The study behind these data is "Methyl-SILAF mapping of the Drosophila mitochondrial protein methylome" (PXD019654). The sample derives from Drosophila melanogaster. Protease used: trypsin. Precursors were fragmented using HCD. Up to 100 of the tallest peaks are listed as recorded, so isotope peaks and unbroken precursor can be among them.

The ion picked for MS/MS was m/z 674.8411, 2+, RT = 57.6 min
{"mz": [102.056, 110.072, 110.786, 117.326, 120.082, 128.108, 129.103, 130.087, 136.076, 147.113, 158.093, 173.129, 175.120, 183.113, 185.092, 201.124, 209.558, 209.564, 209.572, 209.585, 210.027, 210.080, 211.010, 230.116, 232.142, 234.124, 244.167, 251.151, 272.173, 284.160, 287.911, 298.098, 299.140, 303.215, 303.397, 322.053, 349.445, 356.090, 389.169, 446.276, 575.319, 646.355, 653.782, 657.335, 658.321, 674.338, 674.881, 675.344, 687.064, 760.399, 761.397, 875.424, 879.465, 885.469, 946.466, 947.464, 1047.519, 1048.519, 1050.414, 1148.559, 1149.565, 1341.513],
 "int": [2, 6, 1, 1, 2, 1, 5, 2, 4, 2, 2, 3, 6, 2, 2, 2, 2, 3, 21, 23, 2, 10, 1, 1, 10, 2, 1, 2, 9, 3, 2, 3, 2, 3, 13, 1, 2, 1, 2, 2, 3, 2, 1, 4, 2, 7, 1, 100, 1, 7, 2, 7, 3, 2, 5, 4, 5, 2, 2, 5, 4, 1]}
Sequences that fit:
#1 VTTTADNAETGLR [almost certain, 99%]
Mods: none
Molecular formula: C54H93N17O23
Precursor error: +3.4 ppm
Matched intensity: 20%
Backbone bonds with an ion: 9 of 12
Protein: AT02348p (UQCR-C2, Q9VV75)
Location: 117-129
Taxon: Drosophila melanogaster
Observed mass: 1347.668 Da
Peak annotations: 102.056 imm(E) | 158.093 y1-NH3 | 173.129 a2 | 175.120 y1 | 183.113 b2-H2O | 201.124 b2 | 284.160 b3-H2O | 389.169 internal-TTAD | 446.276 y4 | 575.319 y5 | 646.355 y6 | 760.399 y7 | 761.397 y7 isotope | 875.424 y8 | 946.466 y9 | 947.464 y9 isotope | 1047.519 y10 | 1048.519 y10 isotope | 1148.559 y11 | 1149.565 y11 isotope